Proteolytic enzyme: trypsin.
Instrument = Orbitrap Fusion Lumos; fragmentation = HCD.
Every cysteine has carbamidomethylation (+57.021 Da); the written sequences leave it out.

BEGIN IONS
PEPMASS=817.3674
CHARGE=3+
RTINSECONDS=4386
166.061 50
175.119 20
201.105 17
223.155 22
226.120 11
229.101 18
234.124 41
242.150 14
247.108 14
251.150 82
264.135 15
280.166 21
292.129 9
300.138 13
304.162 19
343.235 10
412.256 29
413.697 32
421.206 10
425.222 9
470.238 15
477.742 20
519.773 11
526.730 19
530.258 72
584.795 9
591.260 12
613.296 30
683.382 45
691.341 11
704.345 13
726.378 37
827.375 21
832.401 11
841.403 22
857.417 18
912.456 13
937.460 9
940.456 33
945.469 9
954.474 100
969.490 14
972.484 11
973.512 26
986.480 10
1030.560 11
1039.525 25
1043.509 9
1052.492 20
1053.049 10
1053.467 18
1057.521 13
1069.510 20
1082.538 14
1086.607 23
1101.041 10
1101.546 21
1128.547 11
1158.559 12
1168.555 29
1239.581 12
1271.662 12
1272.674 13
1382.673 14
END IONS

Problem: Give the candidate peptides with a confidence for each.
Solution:
  [Gln->pyro-Glu]-QYGTISHGIVEVDPM[Oxidation]LT[Phospho]PEER (98%)

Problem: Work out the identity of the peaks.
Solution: y1 at 175.119; y2 at 304.162; y4 at 530.258; b8 at 827.375; b9 at 940.456; b10 at 1039.525; b11 at 1168.555; b11^2 at 584.795; b13 at 1382.673; y5-H3PO4 at 613.296; y6-H3PO4 at 726.378; a2 at 247.108; a9 at 912.456

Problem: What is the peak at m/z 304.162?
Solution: m/z 304.162 is assigned as y2, that is, the last 2 residues (ER), charge 1+.

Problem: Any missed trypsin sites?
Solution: No.

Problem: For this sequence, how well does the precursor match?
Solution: A theoretical m/z of 817.3697 puts the error at -2.8 ppm.